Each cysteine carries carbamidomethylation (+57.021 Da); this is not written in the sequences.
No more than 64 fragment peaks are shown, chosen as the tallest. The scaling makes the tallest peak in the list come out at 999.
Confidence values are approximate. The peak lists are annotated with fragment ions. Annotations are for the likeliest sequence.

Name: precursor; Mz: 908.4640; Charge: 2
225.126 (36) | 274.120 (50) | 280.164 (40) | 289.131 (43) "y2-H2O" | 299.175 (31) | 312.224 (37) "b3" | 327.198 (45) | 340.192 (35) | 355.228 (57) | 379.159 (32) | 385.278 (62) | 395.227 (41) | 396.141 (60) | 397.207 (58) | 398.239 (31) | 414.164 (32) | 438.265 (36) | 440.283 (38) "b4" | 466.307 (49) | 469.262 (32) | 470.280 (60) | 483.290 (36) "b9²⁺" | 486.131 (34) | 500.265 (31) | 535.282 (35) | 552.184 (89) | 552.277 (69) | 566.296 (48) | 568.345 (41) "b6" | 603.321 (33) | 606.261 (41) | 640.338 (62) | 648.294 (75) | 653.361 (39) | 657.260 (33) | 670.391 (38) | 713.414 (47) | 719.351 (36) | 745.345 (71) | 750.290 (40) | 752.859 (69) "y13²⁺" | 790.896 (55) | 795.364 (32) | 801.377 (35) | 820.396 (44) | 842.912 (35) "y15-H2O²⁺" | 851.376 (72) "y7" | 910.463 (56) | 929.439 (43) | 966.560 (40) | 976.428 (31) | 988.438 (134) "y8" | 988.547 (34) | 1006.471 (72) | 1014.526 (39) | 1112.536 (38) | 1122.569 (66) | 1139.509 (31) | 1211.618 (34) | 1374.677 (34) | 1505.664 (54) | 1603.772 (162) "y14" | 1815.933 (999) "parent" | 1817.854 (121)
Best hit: LVVQAGLFHGNEMLCK
Match probability: 90%
Modified residues: only the fixed ones
Molecular formula: C80H130N22O22S2
Theoretical neutral mass: 1814.9171 Da
Precursor error: -2.0 ppm

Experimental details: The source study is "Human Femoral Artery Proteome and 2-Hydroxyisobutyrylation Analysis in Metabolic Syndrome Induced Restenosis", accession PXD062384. Sample: Homo sapiens. The digesting enzyme was trypsin. Mass spectrometer used: timsTOF Pro. Where isotope peaks gave a fragment's charge, it was converted to its singly charged m/z.